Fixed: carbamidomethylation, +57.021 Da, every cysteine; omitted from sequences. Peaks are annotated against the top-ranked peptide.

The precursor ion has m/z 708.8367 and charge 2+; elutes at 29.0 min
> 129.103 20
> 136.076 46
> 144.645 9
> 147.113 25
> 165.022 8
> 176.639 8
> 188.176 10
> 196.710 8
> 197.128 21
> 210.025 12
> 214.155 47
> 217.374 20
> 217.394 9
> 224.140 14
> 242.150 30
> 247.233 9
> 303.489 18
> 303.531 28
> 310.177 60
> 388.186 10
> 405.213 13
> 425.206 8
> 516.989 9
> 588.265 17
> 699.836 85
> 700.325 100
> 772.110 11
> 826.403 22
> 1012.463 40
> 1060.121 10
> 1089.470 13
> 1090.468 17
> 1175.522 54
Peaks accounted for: 147.113 is y1, 310.177 is y2, 425.206 is y3, 826.403 is y7, 1012.463 is y9, 1175.522 is y10, 588.265 is y10 2+, 242.150 is b2, 405.213 is b3, 129.103 is y1-H2O, 224.140 is b2-H2O, 388.186 is b3-NH3, 1089.470 is b10-H2O, 1090.468 is b10-NH3, 214.155 is a2, 699.836 is p-H2O 2+, 700.325 is p-NH3 2+, 136.076 is Imm-Y
Hits:
1) QLYGESEGKDYK	99%
Modified residues: none | Elemental formula: C62H93N15O23 | Mass error: +1.4 ppm | Bond coverage: 6 of 11 | Neutral mass: 1415.659 Da | Order not fixed by the main ion series: Q1-L2, G4-E5, S6-K9

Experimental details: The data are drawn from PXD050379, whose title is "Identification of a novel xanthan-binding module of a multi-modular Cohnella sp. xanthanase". Species sampled: Cohnella sp. Experimental condition: strain: 56 VKM B-36720; genome: JAZDQE000000000; material: culture supernatant (secretome); extract: in-gel tryptic digest. Protease for the digest: trypsin. Mass spectrometer: Q Exactive HF. Fragmentation method: HCD.